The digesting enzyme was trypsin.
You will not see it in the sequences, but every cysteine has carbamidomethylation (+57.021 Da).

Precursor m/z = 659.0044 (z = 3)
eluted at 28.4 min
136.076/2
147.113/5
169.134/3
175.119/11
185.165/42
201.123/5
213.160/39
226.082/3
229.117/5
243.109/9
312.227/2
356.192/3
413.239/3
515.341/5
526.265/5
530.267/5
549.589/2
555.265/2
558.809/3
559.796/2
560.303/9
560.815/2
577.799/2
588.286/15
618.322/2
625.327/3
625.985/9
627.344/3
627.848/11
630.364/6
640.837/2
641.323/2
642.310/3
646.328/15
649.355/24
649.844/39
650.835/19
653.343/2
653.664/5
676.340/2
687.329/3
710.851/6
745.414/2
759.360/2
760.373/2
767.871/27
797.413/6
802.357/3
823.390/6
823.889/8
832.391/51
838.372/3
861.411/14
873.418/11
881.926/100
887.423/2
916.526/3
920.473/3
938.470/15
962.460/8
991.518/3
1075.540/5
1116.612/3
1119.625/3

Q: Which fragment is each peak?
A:
| m/z | ion |
|---|---|
| 136.08 | imm Y |
| 175.12 | y1 |
| 185.17 | a2 |
| 201.12 | internal TV |
| 213.16 | b2 |
| 229.12 | internal VE |
| 312.23 | b3 |
| 526.27 | y4 |
| 555.27 | y14^3 |
| 577.80 | y10^2 |
| 588.29 | y15^3 |
| 625.33 | y5 |
| 625.99 | y16^3 |
| 646.33 | y11^2 |
| 710.85 | y12^2 |
| 759.36 | y13-17^2 |
| 760.37 | b14-17^2 |
| 767.87 | y13^2 |
| 823.39 | y14-18^2 |
| 823.89 | y14-18^2 iso1 |
| 832.39 | y14^2 |
| 873.42 | y15-17^2 |
| 881.93 | y15^2 |
| 938.47 | y16^2 |

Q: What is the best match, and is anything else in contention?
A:
#1 VLVENEHRGSQTVSYTR - 99%